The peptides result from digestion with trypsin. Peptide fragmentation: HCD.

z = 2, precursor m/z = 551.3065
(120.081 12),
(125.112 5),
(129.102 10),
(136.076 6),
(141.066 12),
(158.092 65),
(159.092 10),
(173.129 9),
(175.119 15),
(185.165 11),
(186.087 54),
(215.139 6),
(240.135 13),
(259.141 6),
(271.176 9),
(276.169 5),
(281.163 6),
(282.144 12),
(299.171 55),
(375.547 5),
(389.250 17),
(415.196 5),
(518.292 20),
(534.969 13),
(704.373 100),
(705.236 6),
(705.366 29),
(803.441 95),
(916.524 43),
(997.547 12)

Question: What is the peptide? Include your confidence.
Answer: NALVWELTR (0.99)

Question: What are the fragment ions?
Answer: 158.092 (a2), 159.092 (W immonium), 175.119 (y1), 186.087 (b2), 215.139 (internal LT), 259.141 (y2-NH3), 271.176 (a3), 276.169 (y2), 281.163 (b3-H2O), 282.144 (b3-NH3), 299.171 (b3), 389.250 (y3), 415.196 (internal VWE), 518.292 (y4), 704.373 (y5), 803.441 (y6), 916.524 (y7)

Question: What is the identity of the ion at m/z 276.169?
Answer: Assignment for m/z 276.169: y2, i.e. the last 2 residues (TR), charge 1+.

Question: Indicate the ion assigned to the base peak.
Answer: The ion at m/z 704.373 is y5, corresponding to the last 5 residues (WELTR), charge 1+.